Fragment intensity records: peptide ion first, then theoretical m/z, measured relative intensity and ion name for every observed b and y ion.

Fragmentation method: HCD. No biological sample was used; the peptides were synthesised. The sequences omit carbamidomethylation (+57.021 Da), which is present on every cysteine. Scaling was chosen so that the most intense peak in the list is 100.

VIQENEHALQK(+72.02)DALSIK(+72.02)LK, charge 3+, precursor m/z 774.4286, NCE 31
147.113 37 (y1)
213.160 100 (b2)
260.197 42 (y2)
341.218 31 (b3)
387.260 2 (y6^2)
425.706 2 (b7^2)
460.313 66 (y3)
461.225 10 (b8^2)
470.261 9 (b4)
573.397 28 (y4)
580.350 7 (y9^2)
581.796 3 (b10^2)
584.304 2 (b5)
644.380 4 (y10^2)
660.429 96 (y5)
681.854 9 (b11^2)
700.922 5 (y11^2)
736.440 8 (y12^2)
739.368 7 (b12^2)
773.513 55 (y6)
804.970 15 (y13^2)
844.550 58 (y7)
850.405 8 (b7)
869.491 2 (y14^2)
921.442 2 (b8)
926.512 3 (y15^2)
959.577 42 (y8)
991.034 11 (y16^2)
1034.526 6 (b9)
1055.063 18 (y17^2)
1159.693 3 (y9)
1162.585 7 (b10)
1287.752 2 (y10)

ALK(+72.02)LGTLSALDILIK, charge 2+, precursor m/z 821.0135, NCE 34
147.113 15 (y1)
185.128 12 (b2)
260.197 12 (y2)
373.281 10 (y3)
385.245 100 (b3)
486.365 17 (y4)
498.329 4 (b4)
601.392 8 (y5)
656.398 6 (b6)
691.419 3 (b13^2)
714.476 8 (y6)
785.495 6 (y14^2)
785.513 6 (y7)
872.545 13 (y8)
985.629 7 (y9)
1086.677 4 (y10)
1143.698 23 (y11)
1256.782 12 (y12)

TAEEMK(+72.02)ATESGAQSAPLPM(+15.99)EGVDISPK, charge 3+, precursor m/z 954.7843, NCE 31
147.113 23 (y1)
173.092 33 (b2)
244.166 37 (y2)
302.135 11 (b3)
331.198 43 (y3)
358.203 1 (y7^2)
381.671 3 (b6^2)
417.189 9 (b7^2)
431.177 11 (b4)
444.282 26 (y4)
467.713 1 (b8^2)
544.768 100 (y10^2)
559.309 15 (y5)
562.218 24 (b5)
575.750 3 (b10^2)
649.837 20 (y12^2)
658.377 11 (y6)
685.355 2 (y13^2)
715.398 21 (y7)
762.334 38 (b6)
831.370 4 (b16^2)
833.371 11 (b7)
844.441 12 (y8)
934.419 4 (b8)
936.438 34 (b18^2)
991.477 1 (y9)
1063.461 3 (b9)
1088.529 100 (y10)
1150.493 6 (b10)
1152.522 4 (b22^2)
1207.515 5 (b11)
1278.552 17 (b12)
1298.666 74 (y12)
1345.630 2 (y25^2)
1358.620 1 (b26^2)
1406.610 4 (b13)
1456.735 1 (y14)
1584.794 1 (y15)
1774.816 2 (b17)

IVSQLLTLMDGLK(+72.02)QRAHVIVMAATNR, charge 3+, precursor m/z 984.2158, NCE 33
175.119 29 (y1)
213.160 6 (b2)
300.192 100 (b3)
390.210 2 (y3)
428.250 18 (b4)
461.247 4 (y4)
541.334 7 (b5)
654.419 2 (b6)
663.324 2 (y6)
733.904 8 (y13^2)
742.923 3 (b13^2)
833.962 11 (y14^2)
890.504 8 (y15^2)
999.591 5 (b9)
1038.585 3 (b18^2)
1171.639 6 (b11)
1284.723 16 (b12)
1326.228 43 (y23^2)
1466.801 60 (y13)
1484.839 4 (b13)
1666.917 49 (y14)
1780.001 12 (y15)